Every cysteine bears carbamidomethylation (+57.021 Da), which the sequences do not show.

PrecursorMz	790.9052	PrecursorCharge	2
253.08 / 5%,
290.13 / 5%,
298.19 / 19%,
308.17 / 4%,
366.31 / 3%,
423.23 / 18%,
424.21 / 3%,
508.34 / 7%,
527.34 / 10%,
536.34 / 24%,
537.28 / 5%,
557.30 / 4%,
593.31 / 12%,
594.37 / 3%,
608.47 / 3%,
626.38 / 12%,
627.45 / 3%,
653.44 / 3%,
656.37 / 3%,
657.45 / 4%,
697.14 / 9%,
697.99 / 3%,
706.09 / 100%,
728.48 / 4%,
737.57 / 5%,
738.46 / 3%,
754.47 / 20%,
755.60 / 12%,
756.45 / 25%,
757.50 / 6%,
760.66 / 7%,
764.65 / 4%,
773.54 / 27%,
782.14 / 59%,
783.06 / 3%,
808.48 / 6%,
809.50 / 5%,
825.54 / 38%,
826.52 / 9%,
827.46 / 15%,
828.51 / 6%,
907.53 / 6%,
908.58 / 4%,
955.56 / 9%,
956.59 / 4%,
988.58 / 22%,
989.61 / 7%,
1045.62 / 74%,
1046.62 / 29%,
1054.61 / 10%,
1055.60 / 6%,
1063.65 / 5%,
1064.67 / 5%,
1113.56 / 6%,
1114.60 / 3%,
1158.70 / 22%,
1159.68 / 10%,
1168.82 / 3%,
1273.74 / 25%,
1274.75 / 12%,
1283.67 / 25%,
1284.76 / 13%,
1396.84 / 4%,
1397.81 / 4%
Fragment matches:
- 298.19: y2 +IR(+10.01)
- 527.34: y4 +ND
- 626.38: y5 +V
- 754.47: y6 +Q
- 825.54: y7 +A
- 988.58: y8 +Y
- 1045.62: y9 +G
- 1158.70: y10 +L
- 1273.74: y11 +D
- 706.09: y12^2 +H
- 308.17: b3 +AVH
- 423.23: b4 +D
- 536.34: b5 +L
- 593.31: b6 +G
- 756.45: b7 +Y
- 827.46: b8 +A
- 955.56: b9 +Q
- 1054.61: b10 +V
- 1283.67: b12 +ND
- 1396.84: b13 +I
- 608.47: y5-H2O
- 808.48: y7-NH3
- 697.14: y12-H2O^2
- 290.13: b3-H2O
- 508.34: a5
- 728.48: a7
- 782.14: p-H2O^2
- 424.21: b4 M+1
- 537.28: b5 M+1
- 594.37: b6 M+1
- 627.45: y5 M+1
- 757.50: b7 M+1
- 826.52: y7 M+1
- 828.51: b8 M+1
- 956.59: b9 M+1
- 989.61: y8 M+1
- 1046.62: y9 M+1
- 1055.60: b10 M+1
- 1159.68: y10 M+1
- 1274.75: y11 M+1
- 1284.76: b12 M+1
- 1397.81: b13 M+1
Best candidate: AVHDLGYAQVNDIR(+10.01), 99%
Mods: a heavy SILAC label on R14; Molecular formula: C62[13C]6H107N17[15N]4O22; Error: -1.5 ppm; Explained intensity: 85%; Cleavages seen: 11 of 13; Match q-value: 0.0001; Protein match: Phosphoribosylformylglycinamidine synthase subunit PurS (purS_2, A0A380E1U5); Neutral mass: 1579.796 Da; Order taken from the database: A1-V2, N11-D12

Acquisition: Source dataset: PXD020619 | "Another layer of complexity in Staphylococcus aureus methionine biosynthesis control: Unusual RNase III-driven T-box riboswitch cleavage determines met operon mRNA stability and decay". Sample origin: Staphylococcus aureus subsp. aureus str. Newman. The digestion used trypsin. How were the ions fragmented? By CID. Fragment m/z values are accurate only to about 0.5.